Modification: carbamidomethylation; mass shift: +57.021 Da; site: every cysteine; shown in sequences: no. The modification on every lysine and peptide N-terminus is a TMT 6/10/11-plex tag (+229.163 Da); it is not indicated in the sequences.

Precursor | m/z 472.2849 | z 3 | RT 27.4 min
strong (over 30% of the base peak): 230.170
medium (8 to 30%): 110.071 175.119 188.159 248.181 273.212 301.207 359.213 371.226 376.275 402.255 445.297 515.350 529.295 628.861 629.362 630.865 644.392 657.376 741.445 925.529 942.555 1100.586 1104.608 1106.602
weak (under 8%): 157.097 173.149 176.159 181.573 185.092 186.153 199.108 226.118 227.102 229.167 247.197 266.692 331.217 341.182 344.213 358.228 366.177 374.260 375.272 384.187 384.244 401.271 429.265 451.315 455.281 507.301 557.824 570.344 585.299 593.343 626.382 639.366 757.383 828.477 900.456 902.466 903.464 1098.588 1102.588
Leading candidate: ATAPSPERK
Probability correct: 99%
Mods: only the fixed ones
Monoisotopic mass: 1413.8346 Da
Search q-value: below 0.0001
Source protein: StAR-related lipid transfer protein 7, mitochondrial (Stard7, Q8R1R3)
Taxon: Mus musculus
Order not fixed by the main ion series: P6-E7
Assignments:
  376.275 y1
  266.692 y2 2+
  942.555 y6
  507.301 y7 2+
  557.824 y8 2+
  301.207 b1
  402.255 b2
  570.344 b4
  657.376 b5
  515.350 y2-NH3
  644.392 y3-NH3
  741.445 y4-NH3
  371.226 y4-NH3 2+
  828.477 y5-NH3
  925.529 y6-NH3
  384.244 b2-H2O
  455.281 b3-H2O
  639.366 b5-H2O
  273.212 a1
  374.260 a2
  445.297 a3
  230.170 whole tag

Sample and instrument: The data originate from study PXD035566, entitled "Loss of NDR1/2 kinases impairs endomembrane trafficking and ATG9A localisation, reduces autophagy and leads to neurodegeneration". Material from Mus musculus was analysed. Recorded for this sample: strain: C57BL/6J background; material: hippocampus; time: postnatal day 20; extract: total proteome (phospho-enrichment flow-through), high-pH reversed-phase fraction; tmt mix: 5 control and 5 Ndr1/2 double knockout hippocampi; fraction: high-pH fraction 4. The peptides come from proteins digested with trypsin. Run on Orbitrap Eclipse, fragmented with HCD.